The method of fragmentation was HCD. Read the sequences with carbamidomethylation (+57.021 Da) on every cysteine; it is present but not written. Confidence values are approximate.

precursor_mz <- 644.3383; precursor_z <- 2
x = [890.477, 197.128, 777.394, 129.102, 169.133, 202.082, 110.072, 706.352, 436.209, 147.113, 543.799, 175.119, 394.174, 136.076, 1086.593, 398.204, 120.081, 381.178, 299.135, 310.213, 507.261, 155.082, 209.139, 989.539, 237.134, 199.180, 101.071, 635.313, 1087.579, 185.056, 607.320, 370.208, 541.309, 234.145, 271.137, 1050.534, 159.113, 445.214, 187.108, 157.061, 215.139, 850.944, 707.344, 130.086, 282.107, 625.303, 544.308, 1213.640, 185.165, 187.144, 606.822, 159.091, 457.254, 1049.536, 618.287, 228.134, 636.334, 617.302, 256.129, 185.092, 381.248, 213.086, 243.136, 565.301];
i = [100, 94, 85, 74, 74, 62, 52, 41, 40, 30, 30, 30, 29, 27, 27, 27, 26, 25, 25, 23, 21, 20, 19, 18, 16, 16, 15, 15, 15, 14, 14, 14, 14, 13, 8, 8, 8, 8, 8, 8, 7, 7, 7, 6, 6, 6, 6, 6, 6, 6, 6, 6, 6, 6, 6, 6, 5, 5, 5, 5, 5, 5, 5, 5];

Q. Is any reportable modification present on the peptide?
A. No, none.

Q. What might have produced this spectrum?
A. {"SNPVIAAQLCSK": "99%"}

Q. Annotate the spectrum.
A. Q immonium (101.071), y(1)-H2O (129.102), y(1)-NH3 (130.086), y(1) (147.113), int. PV-CO (169.133), b(2)-NH3 (185.056), int. PV (197.128), b(2) (202.082), y(2) (234.145), a(3) (271.137), b(3)-NH3 (282.107), b(3) (299.135), int. PVI (310.213), a(4) (370.208), b(4)-NH3 (381.178), int. PVIA (381.248), y(3) (394.174), b(4) (398.204), y(4) (507.261), y(10)++ (543.799), b(6)-NH3 (565.301), y(5)-H2O (617.302), y(5)-NH3 (618.287), y(5) (635.313), b(7)-NH3 (636.334), y(6) (706.352), y(7) (777.394), y(8) (890.477), y(9) (989.539), y(10) (1086.593)

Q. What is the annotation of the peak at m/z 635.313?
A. It is y(5) at m/z 635.313: the last 5 residues (QLCSK), charge 1+.

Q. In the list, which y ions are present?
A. y1, y2, y3, y4, y5, y6, y7, y8, y9 and y10.

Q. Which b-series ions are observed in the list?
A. b2, b3 and b4.

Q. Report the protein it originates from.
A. Band 4.1-like protein 4B (EPB41L4B, Q9H329), residues 428 to 439.